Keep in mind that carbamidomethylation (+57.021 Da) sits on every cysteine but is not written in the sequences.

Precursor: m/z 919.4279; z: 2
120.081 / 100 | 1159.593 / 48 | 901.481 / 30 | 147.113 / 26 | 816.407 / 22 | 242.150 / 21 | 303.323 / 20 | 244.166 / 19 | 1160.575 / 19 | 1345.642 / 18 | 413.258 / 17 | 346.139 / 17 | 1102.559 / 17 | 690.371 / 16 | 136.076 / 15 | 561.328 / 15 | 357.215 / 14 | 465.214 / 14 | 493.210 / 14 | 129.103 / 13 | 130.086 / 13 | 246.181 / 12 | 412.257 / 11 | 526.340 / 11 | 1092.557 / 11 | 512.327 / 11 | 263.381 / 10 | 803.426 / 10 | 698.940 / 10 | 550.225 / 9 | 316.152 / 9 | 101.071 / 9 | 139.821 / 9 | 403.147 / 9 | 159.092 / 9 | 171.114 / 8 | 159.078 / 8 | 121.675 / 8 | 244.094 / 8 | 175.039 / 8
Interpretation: (pyro)-QFSFGEGPDSIESVEVK
Match confidence: firm
Lower-ranked matches: nothing close
Modifications: cyclisation to pyroglutamate on the N-terminus | Calculated mass: 1836.8418 Da | Precursor error: -0.3 ppm | Matched intensity: 55% | Bonds covered: 9 of 16 | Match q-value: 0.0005
Assigned peaks:
y1 +K	147.113
y2 +V	246.181
y5 +SVE	561.328
y6 +E	690.371
y10	1102.559
y11 +G	1159.593
y13 +GE	1345.642
b3 +(pyro)-QFS	346.139
b4 +F	493.210
b5 +G	550.225
y1-18	129.103
y1-17	130.086
y3-18	357.215
a4	465.214
internal GEG	244.094
internal DSI	316.152
imm. Q	101.071
imm. F	120.081

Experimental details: Protease for the digest: trypsin. Fragmented by HCD.